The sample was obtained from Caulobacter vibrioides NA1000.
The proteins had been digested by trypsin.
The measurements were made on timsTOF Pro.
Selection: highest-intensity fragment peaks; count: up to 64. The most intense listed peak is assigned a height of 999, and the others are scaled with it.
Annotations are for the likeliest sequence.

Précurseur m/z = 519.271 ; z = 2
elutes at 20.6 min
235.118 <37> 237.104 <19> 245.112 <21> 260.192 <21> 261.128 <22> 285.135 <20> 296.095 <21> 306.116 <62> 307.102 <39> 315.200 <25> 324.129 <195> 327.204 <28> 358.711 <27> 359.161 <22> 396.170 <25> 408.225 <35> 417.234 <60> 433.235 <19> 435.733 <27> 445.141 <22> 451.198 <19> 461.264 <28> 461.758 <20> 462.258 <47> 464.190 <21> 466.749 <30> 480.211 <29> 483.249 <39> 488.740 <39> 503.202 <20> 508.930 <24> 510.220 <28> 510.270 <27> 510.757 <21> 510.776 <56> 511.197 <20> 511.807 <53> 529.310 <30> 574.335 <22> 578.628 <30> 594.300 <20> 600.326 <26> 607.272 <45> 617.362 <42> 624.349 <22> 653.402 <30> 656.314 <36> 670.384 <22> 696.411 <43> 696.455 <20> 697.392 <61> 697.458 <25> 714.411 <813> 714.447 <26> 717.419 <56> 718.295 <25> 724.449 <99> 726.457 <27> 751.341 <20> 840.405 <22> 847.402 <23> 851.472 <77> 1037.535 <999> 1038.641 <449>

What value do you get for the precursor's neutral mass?
M = (m/z − 1.00728) × 2 = 1036.527 Da.

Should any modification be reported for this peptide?
No, none.

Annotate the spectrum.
{"y5": 617.362, "y6": 714.411, "y7": 851.472, "y8 2+": 461.758, "b3": 324.129, "y5-NH3": 600.326, "y6-H2O": 696.411, "y6-NH3": 697.392, "y7-H2O 2+": 417.234, "b3-H2O": 306.116, "prec-H2O 2+": 510.270, "prec-NH3 2+": 510.757, "prec": 1037.535}

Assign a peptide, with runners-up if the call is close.
DAHPSEILR, probability 0.95

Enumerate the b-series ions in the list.
b3.

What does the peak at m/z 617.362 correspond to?
The peak at m/z 617.362 is assigned to y5, which represents the last 5 residues (SEILR), charge 1+.

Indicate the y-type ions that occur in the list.
y5, y6, y7 and y8.